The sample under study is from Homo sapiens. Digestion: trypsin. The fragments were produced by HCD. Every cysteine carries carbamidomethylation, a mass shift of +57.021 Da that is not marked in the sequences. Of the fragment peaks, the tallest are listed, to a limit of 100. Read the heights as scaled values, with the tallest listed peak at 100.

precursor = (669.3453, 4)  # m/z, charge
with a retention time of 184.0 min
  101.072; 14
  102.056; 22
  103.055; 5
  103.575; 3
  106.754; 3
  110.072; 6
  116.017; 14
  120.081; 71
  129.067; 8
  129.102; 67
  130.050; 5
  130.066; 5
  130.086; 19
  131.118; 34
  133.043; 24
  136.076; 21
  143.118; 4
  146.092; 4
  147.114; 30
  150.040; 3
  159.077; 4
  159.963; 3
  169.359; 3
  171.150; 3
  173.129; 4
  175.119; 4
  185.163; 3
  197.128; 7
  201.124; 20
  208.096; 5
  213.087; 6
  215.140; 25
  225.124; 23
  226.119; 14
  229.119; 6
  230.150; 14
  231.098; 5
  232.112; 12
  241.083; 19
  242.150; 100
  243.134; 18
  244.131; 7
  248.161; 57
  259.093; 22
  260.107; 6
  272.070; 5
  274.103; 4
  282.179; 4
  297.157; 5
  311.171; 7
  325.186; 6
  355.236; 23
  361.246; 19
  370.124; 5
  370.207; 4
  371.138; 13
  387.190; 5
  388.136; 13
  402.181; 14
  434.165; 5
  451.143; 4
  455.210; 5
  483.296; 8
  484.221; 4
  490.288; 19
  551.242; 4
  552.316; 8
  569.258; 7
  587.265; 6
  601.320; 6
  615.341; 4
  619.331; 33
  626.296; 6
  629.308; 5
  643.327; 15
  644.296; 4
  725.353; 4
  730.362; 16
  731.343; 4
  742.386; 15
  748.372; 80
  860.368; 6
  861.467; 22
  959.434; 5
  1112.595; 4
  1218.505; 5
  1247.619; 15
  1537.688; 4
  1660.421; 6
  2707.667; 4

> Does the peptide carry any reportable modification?
Modifications to report: none.

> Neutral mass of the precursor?
Neutral mass: 2673.352 Da; formula: (m/z − 1.00728) × 4.

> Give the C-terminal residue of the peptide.
K (lysine).

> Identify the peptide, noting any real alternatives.
LQIQCVVEDDKVGTDLLEEEITK - confident

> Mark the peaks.
101.072: imm. Q
102.056: imm. E
129.102: y(1)-H2O
130.086: y(1)-NH3
133.043: imm. C(cam)
147.114: y(1)
159.077: internal-GT
197.128: internal-IT-H2O
201.124: internal-VE-CO
215.140: internal-IT
225.124: b(2)-NH3
229.119: internal-VE
230.150: y(2)-H2O
231.098: internal-EE-CO
232.112: internal-CV-CO
241.083: internal-EE-H2O
242.150: b(2)
243.134: internal-LE
244.131: internal-DK
248.161: y(2)
259.093: internal-EE
260.107: internal-CV
274.103: internal-GTD
355.236: b(3)
361.246: y(3)
370.124: internal-EEE-H2O
370.207: internal-QIQ
387.190: internal-GTDL
388.136: internal-EEE
402.181: internal-IQC
483.296: b(4)
490.288: y(4)
601.320: y(5)-H2O
619.331: y(5)
626.296: b(5)-NH3
643.327: b(5)
730.362: y(6)-H2O
731.343: y(6)-NH3
742.386: b(6)
748.372: y(6)
861.467: y(7)

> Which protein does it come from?
Elongation factor 1-delta (EEF1D, P29692), residues 243 to 265.

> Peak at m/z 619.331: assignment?
The peak at m/z 619.331 comes from y(5), that is, the last 5 residues (EEITK), charge 1+.

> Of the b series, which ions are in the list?
b2, b3, b4, b5 and b6.

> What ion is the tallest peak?
m/z: 242.150 | Ion: b(2) | Description: the first 2 residues (LQ), charge 1+